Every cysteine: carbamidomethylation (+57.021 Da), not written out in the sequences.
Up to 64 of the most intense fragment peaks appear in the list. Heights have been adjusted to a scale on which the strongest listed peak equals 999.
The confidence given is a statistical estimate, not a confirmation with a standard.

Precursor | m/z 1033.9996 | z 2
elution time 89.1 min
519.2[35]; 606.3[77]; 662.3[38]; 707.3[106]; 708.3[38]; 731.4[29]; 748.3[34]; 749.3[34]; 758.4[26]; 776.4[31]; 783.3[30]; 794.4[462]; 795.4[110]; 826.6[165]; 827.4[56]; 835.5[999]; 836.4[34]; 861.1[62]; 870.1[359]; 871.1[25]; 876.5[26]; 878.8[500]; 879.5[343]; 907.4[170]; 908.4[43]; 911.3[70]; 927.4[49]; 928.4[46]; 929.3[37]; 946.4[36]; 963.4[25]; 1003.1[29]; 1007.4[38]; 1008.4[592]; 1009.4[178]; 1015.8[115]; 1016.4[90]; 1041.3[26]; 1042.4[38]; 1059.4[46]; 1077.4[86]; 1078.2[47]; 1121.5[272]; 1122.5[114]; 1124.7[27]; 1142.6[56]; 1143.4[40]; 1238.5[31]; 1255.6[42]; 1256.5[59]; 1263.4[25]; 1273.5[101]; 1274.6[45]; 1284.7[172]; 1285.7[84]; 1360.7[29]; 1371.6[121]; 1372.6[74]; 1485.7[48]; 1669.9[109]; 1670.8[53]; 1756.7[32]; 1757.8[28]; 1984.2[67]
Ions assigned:
m/z 519.2: y5
m/z 606.3: y6
m/z 707.3: y7
m/z 794.4: y8
m/z 907.4: y9
m/z 1008.4: y10
m/z 1121.5: y11
m/z 1284.7: y12
m/z 1371.6: y13
m/z 1485.7: y14
m/z 1669.9: y16
m/z 835.5: y16^2
m/z 1756.7: y17
m/z 878.8: y17^2
m/z 783.3: b7
m/z 946.4: b8
m/z 1059.4: b9
m/z 1273.5: b11
m/z 1360.7: b12
m/z 776.4: y8-H2O
m/z 826.6: y16-H2O^2
m/z 870.1: y17-H2O^2
m/z 1041.3: b9-H2O
m/z 1042.4: b9-NH3
m/z 1142.6: b10-H2O
m/z 1255.6: b11-H2O
m/z 1256.5: b11-NH3
m/z 708.3: y7 13C
m/z 795.4: y8 13C
m/z 908.4: y9 13C
m/z 1009.4: y10 13C
m/z 1122.5: y11 13C
m/z 1274.6: b11 13C
m/z 1285.7: y12 13C
m/z 1372.6: y13 13C
m/z 1670.8: y16 13C
m/z 1757.8: y17 13C
Possible peptides:
- FYSPSNSYITLSTSTSSPK - 0.99
Chemical formula: C92H139N21O33
Theoretical neutral mass: 2065.9844 Da
Error: +0.1 ppm
Cleavages seen: 12 of 18
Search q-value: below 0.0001
Precursor neutral mass: 2065.985 Da
Order not shown by the fragments: F1-Y2, P4-S5, T15-K19

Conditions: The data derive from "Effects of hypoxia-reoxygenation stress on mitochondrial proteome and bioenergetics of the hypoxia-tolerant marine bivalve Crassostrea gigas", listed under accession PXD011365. The specimen is from Magallana gigas. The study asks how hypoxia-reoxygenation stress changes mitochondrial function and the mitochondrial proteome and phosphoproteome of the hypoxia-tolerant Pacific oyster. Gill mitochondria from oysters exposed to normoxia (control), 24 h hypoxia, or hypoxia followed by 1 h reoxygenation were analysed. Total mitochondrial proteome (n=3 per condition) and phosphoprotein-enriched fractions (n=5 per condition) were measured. Sample conditions: material: gill mitochondria; extract: phosphoprotein-enriched mitochondrial proteins. Digestion was done with trypsin. Precursor fragmentation: CID. MS2 resolution: low (0.5 m/z tolerance).